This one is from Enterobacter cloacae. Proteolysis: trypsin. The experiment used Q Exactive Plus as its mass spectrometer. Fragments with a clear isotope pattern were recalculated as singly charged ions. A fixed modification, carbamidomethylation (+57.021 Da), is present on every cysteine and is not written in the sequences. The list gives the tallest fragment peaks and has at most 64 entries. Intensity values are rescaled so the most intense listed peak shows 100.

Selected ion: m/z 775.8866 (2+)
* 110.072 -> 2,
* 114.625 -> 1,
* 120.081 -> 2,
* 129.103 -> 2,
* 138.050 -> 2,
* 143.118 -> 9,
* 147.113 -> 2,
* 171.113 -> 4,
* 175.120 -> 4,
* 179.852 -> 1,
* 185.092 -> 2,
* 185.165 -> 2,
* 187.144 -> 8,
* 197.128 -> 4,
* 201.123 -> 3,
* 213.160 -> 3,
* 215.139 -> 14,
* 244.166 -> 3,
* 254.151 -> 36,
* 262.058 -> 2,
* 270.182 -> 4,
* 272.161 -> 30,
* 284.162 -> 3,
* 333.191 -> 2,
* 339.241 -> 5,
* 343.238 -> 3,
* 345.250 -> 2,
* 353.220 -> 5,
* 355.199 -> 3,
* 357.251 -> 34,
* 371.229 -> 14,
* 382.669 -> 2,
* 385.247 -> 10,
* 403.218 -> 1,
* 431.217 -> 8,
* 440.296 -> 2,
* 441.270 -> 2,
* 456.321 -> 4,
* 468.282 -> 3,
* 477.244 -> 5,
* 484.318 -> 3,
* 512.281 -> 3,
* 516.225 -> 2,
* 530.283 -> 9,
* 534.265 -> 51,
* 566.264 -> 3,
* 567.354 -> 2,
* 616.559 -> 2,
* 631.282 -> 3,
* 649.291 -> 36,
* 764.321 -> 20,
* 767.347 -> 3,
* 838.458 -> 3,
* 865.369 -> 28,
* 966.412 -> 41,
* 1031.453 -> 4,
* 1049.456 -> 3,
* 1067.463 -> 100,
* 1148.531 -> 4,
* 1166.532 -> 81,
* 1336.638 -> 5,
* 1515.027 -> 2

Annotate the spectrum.
* 143.118 = int. GI-CO
* 171.113 = int. GI
* 175.120 = y1
* 185.165 = int. IV-CO
* 187.144 = a2
* 197.128 = b2-H2O
* 201.123 = int. VT
* 213.160 = int. IV
* 215.139 = b2
* 244.166 = a3
* 254.151 = b3-H2O
* 270.182 = int. GIV
* 272.161 = b3
* 333.191 = y3
* 357.251 = a4
* 371.229 = int. TGIV
* 382.669 = y8^2
* 385.247 = b4
* 403.218 = int. VTTT
* 456.321 = a5
* 477.244 = y5
* 484.318 = b5
* 534.265 = y6
* 567.354 = b6-H2O
* 631.282 = y7-H2O
* 649.291 = y7
* 764.321 = y8
* 865.369 = y9
* 966.412 = y10
* 1049.456 = y11-H2O
* 1067.463 = y11
* 1148.531 = y12-H2O
* 1166.532 = y12
* 1336.638 = y14

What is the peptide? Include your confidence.
LTGIVTTTDN[Deamidated]GGSTGR
Match confidence: near certain, 99%
Other contenders: none